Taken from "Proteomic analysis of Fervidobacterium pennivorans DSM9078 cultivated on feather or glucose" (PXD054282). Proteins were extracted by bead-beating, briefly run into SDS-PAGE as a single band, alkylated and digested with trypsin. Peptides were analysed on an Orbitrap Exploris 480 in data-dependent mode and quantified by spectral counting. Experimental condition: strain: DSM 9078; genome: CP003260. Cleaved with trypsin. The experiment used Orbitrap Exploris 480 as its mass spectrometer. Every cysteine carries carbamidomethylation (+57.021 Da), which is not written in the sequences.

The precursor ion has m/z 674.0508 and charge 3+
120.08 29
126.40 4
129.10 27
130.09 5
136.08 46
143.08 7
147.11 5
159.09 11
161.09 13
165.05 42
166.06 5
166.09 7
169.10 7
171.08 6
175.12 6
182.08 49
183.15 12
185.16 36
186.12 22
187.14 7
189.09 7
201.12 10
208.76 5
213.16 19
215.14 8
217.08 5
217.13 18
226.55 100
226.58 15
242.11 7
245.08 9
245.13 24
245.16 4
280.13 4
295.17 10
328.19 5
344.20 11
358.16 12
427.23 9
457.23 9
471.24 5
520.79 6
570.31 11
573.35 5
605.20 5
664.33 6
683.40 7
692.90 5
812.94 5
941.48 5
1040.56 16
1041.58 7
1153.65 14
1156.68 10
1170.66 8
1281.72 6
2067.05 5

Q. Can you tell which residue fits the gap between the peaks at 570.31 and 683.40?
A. The step is 113.09; leucine or isoleucine (L/I) has residue mass 113.08 and matches it.

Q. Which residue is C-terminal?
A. Tyrosine, i.e. Y.

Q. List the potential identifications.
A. LVDELLKNDIKPFVTLY
Conf.: 99%
Not ruled out: none close

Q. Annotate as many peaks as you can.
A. 120.08 is imm F | 136.08 is imm Y | 182.08 is y1 | 185.16 is a2 | 213.16 is b2 | 295.17 is y2 | 328.19 is b3 | 344.20 is int PFV | 358.16 is int DEL | 457.23 is b4 | 471.24 is int DELL | 520.79 is b9++ | 570.31 is b5 | 683.40 is b6 | 1040.56 is b9 | 1153.65 is b10 | 1281.72 is b11

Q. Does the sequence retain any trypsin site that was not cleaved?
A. Cleavage did not occur after K7; the total is 1.